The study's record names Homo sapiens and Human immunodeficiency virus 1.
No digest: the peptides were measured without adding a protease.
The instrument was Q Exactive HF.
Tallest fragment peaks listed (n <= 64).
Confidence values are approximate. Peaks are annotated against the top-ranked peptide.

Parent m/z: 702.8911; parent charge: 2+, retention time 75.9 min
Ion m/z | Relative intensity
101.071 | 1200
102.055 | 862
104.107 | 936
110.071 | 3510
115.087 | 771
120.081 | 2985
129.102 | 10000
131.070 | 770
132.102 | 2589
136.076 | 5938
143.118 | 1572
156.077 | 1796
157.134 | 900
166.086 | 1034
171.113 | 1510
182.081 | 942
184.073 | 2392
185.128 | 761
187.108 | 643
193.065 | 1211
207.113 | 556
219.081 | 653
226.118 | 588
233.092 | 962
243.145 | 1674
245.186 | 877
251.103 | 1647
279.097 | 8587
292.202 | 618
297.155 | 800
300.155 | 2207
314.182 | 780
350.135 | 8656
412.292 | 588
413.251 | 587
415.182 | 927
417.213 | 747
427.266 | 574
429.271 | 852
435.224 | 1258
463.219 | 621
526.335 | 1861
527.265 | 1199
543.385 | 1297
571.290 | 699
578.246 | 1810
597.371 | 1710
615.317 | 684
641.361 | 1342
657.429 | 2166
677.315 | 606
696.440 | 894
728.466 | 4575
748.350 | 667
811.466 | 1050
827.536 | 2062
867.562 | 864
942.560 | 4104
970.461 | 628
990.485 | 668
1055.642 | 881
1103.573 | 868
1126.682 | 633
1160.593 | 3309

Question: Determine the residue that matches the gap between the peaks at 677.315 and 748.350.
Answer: Spacing 71.035 -> alanine (A), residue mass 71.037.

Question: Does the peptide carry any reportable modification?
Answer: Modifications to report: none.

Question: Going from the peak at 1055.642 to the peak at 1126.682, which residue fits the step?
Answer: The step is 71.040; alanine (A) has residue mass 71.037 and matches it.

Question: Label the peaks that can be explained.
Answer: y1 (132.102) | y2 (245.186) | y5 (543.385) | y6 (657.429) | y7 (728.466) | y8 (827.536) | y9 (942.560) | y10 (1055.642) | y11 (1126.682) | b2 (279.097) | b3 (350.135) | b4 (463.219) | b5 (578.246) | b6 (677.315) | b7 (748.350) | b9 (990.485) | b10 (1103.573) | b11 (1160.593) | a2 (251.103) | a4 (435.224) | internal VA-CO (143.118) | internal AL-CO (157.134) | internal VA (171.113) | internal AL (185.128) | internal NK (243.145) | internal DAL (300.155) | internal ANK (314.182) | internal KIGI (412.292) | internal VANK (413.251) | internal DALD (415.182) | internal ANKI (427.266) | Y immonium (136.076)

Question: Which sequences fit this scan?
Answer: {"YDALDVANKIGII": "99%"}